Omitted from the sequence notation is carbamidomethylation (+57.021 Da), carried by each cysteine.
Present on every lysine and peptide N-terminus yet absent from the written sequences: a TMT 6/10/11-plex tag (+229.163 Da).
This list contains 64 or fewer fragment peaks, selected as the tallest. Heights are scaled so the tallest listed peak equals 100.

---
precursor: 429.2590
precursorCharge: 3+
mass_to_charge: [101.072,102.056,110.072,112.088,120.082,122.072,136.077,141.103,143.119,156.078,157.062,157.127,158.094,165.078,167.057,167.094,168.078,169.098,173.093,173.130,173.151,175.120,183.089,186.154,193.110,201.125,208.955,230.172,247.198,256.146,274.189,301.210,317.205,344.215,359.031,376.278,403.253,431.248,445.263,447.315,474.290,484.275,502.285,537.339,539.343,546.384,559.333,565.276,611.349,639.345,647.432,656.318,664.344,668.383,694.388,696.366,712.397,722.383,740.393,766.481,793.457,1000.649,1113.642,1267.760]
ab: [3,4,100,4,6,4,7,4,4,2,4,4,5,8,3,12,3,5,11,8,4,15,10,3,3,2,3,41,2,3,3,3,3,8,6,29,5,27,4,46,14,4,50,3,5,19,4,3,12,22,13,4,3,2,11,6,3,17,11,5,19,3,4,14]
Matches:
* NSAHTVAK (almost certain)
Mods: only the fixed ones
Molecular formula: C50[13C]8H98N14[15N]2O16
Precursor mass error: -0.3 ppm
Share of listed intensity explained: 65%
Bond coverage: 7 of 7
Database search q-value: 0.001
Ions assigned: 376.278 (y1), 447.315 (y2), 546.384 (y3), 647.432 (y4), 344.215 (b1), 431.248 (b2), 502.285 (b3), 639.345 (b4), 740.393 (b5), 766.481 (y5-H2O), 484.275 (b3-H2O), 722.383 (b5-H2O), 403.253 (a2), 474.290 (a3), 611.349 (a4), 712.397 (a5), 173.130 (internal TV-CO), 201.125 (internal TV), 110.072 (imm H), 230.172 (tag ion)

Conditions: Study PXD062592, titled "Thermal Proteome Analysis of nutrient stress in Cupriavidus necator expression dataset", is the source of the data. The sample was prepared from Cupriavidus necator H16. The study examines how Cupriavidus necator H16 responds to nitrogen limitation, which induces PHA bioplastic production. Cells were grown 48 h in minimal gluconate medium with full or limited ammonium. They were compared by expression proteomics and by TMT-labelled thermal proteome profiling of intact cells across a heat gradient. Enzyme used for proteolysis: trypsin. The measurements were made on Q Exactive. Fragments with a clear isotope pattern were recalculated as singly charged ions.